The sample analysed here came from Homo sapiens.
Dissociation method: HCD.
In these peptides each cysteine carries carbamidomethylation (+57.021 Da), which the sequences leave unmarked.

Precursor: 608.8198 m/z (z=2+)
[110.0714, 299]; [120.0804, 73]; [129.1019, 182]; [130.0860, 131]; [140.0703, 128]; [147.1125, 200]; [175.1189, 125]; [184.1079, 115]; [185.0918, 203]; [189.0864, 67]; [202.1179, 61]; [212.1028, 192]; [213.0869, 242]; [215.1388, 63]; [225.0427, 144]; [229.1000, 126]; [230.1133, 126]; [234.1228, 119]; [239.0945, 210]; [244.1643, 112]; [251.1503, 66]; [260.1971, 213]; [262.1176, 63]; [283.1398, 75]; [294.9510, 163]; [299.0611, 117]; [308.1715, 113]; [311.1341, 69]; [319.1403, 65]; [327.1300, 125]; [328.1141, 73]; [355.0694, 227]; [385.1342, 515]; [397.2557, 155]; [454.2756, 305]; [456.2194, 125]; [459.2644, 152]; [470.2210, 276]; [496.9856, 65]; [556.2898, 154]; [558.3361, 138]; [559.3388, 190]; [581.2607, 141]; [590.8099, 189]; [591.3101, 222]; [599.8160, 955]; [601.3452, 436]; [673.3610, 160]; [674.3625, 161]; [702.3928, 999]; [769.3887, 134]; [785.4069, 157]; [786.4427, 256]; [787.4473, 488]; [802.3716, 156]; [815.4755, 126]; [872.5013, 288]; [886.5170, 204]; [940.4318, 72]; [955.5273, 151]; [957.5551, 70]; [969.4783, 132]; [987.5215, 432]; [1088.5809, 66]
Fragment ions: 147.1125 (y1), 260.1971 (y2), 397.2557 (y3), 454.2756 (y4), 601.3452 (y5), 702.3928 (y6), 815.4755 (y7), 872.5013 (y8), 987.5215 (y9), 1088.5809 (y10), 230.1133 (b2), 129.1019 (y1-H2O), 130.0860 (y1-NH3), 212.1028 (b2-H2O), 213.0869 (b2-NH3), 327.1300 (b3-H2O), 328.1141 (b3-NH3), 385.1342 (b4-NH3), 802.3716 (b8-H2O), 470.2210 (b9-H2O++), 202.1179 (a2), 599.8160 (precursor-H2O++), 215.1388 (int(LT)), 251.1503 (int(HL)), 308.1715 (int(GHL)), 110.0714 (imm H), 120.0804 (imm F)
ID: QTDGLTFGHLK 99%
Modified residues: none
Chemical formula: C54H85N15O17
Calculated mass: 1215.6248 Da
Precursor mass error: +0.2 ppm
Intensity explained: 56%
Cleavages seen: 10 of 10
Source protein: Protein mab-21-like 4 (MAB21L4, Q08AI8)
Residues: 288-298
Organism: Homo sapiens
Neutral mass: 1215.625 Da